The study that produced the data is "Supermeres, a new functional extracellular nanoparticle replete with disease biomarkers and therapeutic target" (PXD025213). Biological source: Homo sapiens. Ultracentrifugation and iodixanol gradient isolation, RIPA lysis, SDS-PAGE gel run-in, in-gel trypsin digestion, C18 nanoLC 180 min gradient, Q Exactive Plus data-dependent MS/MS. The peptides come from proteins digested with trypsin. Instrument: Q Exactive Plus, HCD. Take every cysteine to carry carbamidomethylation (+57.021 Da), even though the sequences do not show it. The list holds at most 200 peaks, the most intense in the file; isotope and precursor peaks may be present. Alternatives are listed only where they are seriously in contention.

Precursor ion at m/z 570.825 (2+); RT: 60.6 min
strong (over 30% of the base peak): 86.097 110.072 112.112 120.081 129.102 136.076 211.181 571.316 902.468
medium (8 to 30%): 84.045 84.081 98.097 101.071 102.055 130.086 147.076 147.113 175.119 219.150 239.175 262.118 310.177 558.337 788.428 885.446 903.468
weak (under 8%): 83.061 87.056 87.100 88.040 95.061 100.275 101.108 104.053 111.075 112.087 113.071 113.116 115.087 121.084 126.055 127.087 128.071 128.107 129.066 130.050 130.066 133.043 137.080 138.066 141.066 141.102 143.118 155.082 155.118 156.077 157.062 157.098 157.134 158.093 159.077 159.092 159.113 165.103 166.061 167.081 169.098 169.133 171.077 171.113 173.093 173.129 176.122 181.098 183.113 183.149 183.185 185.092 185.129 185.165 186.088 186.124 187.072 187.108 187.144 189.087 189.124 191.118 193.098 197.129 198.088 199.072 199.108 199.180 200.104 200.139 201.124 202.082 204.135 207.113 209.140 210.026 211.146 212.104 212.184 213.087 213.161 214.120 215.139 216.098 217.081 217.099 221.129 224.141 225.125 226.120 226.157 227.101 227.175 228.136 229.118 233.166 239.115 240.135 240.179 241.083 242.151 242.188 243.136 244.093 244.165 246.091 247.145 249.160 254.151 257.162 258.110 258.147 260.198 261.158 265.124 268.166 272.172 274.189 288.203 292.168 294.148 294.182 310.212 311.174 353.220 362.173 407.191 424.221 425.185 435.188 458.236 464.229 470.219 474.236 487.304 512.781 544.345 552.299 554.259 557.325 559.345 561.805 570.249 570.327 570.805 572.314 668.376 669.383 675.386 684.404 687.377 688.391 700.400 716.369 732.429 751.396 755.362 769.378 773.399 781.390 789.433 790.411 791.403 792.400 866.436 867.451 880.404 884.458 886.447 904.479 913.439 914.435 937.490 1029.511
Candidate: (+26)-VLNTEANVVR (tentative)
Explained peaks:
ion	m/z
y1	175.12
y2	274.19
y4	487.30
y5	558.34
y6	687.38
y7	788.43
y8	902.47
b2	239.18
b3	353.22
b8	867.45
y1-NH3	158.09
y2-NH3	257.16
y8-H2O	884.46
y8-NH3	885.45
a1	98.10
a2	211.18
E-H2O immonium	84.05
L/I immonium	86.10
N immonium	87.06
E immonium	102.06
R-NH3 immonium	112.09
L/I immonium 13C	87.10
y1 13C	176.12
a2 13C	212.18
b2 13C	240.18
y5 13C	559.35
y7 13C	789.43
y8-NH3 13C	886.45
y8 13C	903.47
y8 13C2	904.48